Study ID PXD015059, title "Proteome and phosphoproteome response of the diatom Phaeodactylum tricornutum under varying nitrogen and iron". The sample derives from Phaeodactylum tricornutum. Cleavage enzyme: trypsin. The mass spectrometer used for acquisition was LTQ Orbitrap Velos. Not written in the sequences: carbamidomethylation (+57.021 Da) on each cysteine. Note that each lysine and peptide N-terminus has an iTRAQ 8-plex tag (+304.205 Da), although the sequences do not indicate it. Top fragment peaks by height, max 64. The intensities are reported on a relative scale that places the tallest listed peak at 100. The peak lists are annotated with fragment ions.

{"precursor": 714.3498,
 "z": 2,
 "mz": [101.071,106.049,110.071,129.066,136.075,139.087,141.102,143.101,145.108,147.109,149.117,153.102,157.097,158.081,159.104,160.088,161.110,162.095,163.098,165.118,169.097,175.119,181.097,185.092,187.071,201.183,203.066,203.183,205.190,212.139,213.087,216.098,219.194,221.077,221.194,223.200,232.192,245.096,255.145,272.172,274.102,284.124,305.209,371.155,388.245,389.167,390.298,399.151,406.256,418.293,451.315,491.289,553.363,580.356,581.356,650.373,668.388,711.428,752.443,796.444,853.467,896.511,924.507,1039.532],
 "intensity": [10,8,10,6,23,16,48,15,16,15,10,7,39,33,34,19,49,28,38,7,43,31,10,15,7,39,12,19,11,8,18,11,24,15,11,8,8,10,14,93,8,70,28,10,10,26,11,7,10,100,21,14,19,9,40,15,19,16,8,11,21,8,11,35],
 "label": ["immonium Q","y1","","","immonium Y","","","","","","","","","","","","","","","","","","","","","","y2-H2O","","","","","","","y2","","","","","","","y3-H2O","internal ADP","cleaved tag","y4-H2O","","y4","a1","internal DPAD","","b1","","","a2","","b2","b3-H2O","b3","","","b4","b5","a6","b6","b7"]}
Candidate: LYSQGADPADS
Estimated probability: 99%
Molecular formula: C54[13C]7H94N15[15N]O23; Calculated mass: 1426.6883 Da; Precursor error: -2.3 ppm; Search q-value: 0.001; From protein: Proteasome subunit beta (PHATRDRAFT_19341, B7FVS5); Position in protein: 189-199; Species: Phaeodactylum tricornutum; Stretches of unproven order: P8-A9